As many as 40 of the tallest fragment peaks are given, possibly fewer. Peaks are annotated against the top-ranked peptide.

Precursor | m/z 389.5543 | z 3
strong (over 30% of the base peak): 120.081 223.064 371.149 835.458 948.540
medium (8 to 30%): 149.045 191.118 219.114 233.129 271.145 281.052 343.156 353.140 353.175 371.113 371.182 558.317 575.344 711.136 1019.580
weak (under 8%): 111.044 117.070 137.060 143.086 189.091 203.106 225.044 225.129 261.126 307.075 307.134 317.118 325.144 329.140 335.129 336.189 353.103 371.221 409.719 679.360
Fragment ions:
120.081	F immonium
191.118	a2
219.114	b2
233.129	internal PY-CO
261.126	internal PY
409.719	y6-NH3 2+
558.317	y4-NH3
575.344	y4
835.458	y6
948.540	y7
1019.580	y8
Candidates, best first:
1) FALPYPRFR - 95%
PTMs: none
Formula: C58H83N15O11
Precursor error: +1.2 ppm
Matched intensity: 51%
Cleavages seen: 4 of 8
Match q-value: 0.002
From protein: Piezo-type mechanosensitive ion channel component 1 (PIEZO1, Q92508)
Taxon: Homo sapiens
Measured neutral mass: 1165.641 Da
Order not shown by the fragments: P4-Y5, P6-R9

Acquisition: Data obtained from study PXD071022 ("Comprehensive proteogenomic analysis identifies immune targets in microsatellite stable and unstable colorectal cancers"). In terms of species, the sample is from Homo sapiens. Sample details: material: primary tumor tissue (large intestine); clinical group: colorectal adenocarcinoma; extract: HLA class I peptides (W6/32 immunoprecipitation). Protease: none. Mass spectrometer used: Orbitrap Ascend.